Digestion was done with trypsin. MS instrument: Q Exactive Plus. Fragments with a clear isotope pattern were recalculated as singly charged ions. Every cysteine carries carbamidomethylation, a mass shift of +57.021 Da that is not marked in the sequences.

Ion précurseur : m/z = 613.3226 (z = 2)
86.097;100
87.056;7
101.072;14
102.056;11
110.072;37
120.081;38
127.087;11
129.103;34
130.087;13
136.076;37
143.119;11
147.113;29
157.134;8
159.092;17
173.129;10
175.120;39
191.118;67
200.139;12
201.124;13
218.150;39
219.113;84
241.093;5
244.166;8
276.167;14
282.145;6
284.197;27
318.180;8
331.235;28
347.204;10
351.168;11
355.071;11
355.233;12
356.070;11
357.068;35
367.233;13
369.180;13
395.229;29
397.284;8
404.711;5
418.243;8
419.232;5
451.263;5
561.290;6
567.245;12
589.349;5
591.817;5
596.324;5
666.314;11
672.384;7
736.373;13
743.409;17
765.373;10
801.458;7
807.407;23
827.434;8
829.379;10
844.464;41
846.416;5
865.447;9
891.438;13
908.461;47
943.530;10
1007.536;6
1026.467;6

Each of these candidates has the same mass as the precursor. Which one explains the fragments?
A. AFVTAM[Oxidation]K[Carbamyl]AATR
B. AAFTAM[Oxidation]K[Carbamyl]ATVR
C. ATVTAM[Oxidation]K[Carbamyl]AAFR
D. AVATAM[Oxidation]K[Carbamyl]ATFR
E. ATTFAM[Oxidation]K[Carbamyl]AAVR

A. In terms of matched b and y ions, the counts are 13 for A, 1 for B, 2 for C, 1 for D and 1 for E.

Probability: 0.90
Ions assigned: 120.081 is Imm-F; 175.120 is y1; 191.118 is a2; 219.113 is b2; 276.167 is y2; 318.180 is b3; 347.204 is y3; 404.711 is b7²⁺; 418.243 is y4; 419.232 is b4; 589.349 is y5; 672.384 is y6-CH4SO; 736.373 is y6; 807.407 is y7; 844.464 is y8-CH4SO; 891.438 is y8-NH3; 908.461 is y8; 943.530 is y9-CH4SO; 1007.536 is y9